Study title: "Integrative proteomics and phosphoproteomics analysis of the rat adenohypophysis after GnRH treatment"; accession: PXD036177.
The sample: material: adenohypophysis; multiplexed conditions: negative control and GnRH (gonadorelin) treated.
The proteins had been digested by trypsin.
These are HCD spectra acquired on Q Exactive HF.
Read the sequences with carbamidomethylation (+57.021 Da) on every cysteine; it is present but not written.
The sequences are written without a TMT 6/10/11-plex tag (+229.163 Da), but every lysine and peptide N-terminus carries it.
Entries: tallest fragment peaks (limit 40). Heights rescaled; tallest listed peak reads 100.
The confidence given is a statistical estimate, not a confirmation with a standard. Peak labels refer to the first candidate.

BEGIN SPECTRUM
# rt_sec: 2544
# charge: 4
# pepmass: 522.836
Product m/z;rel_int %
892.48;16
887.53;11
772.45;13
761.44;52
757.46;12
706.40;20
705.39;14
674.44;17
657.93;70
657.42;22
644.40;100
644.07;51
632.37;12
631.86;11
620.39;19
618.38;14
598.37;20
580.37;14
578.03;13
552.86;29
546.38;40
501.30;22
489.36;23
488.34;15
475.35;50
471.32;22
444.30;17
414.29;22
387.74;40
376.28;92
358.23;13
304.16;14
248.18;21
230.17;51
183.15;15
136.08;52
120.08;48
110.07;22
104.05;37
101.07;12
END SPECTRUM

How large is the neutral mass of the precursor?
2087.315 Da, obtained as 4 × (m/z − 1.00728).

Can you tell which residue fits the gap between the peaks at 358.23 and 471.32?
They sit 113.09 apart, and that matches leucine or isoleucine (L/I) (residue mass 113.08).

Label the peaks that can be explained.
101.07 immonium Q
120.08 immonium F
230.17 cleaved tag
358.23 b1
376.28 y1
387.74 b4++
471.32 b2
488.34 y4++
552.86 y5++
618.38 b3
657.93 y7++
757.46 b4-NH3

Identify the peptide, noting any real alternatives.
QLFRPIEELKK, probability 98%

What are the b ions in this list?
b1, b2, b3 and b4.

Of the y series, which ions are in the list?
y1, y4, y5 and y7.